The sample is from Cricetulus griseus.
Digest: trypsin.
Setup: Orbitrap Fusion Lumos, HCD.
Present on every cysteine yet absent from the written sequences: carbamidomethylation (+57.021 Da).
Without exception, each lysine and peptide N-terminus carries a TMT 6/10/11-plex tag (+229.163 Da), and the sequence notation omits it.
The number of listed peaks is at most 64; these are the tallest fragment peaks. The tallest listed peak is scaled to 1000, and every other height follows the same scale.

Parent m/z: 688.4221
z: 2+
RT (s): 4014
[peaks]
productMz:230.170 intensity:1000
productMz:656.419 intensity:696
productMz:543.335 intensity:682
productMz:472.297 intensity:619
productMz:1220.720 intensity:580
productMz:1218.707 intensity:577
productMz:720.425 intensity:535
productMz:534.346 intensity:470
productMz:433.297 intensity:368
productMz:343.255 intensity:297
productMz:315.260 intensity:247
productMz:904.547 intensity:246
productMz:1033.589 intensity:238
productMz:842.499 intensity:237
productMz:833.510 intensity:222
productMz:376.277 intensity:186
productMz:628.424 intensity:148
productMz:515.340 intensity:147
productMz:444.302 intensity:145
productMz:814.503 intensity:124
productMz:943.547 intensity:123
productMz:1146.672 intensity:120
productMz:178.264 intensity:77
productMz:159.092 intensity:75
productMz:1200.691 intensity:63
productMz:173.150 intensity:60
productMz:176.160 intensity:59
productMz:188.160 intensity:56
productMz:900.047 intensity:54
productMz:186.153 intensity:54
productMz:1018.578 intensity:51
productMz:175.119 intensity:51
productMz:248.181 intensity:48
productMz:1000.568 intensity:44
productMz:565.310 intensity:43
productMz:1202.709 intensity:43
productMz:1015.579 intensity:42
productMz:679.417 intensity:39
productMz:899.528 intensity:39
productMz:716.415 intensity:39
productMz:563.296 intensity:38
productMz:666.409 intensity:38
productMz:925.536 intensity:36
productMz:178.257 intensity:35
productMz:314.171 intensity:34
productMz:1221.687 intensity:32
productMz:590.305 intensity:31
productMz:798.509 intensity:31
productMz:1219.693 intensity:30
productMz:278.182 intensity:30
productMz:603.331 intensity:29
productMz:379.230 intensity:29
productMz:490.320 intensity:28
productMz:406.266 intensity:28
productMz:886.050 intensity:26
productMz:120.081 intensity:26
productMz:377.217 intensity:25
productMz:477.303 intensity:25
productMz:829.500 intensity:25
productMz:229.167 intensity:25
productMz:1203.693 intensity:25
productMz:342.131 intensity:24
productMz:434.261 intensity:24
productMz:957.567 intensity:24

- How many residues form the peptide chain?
  Peptide length = 8 residues.

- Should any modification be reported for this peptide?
  The answer is no.

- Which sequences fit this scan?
  LEALWTGK [near certain]

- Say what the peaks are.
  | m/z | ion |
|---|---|
| 230.170 | whole tag |
| 656.419 | b4 |
| 543.335 | b3 |
| 472.297 | b2 |
| 720.425 | y4 |
| 534.346 | y3 |
| 433.297 | y2 |
| 343.255 | b1 |
| 315.260 | a1 |
| 904.547 | y6 |
| 1033.589 | y7 |
| 842.499 | b5 |
| 833.510 | y5 |
| 376.277 | y1 |
| 628.424 | a4 |
| 515.340 | a3 |
| 444.302 | a2 |
| 814.503 | a5 |
| 943.547 | b6 |
| 159.092 | immonium W |
| 1000.568 | b7 |
| 1015.579 | y7-H2O |
| 679.417 | precursor-H2O²⁺ |
| 925.536 | b6-H2O |
| 314.171 | int EAL |

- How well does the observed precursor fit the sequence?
  The calculated m/z is 688.4211, so the error is +1.4 ppm.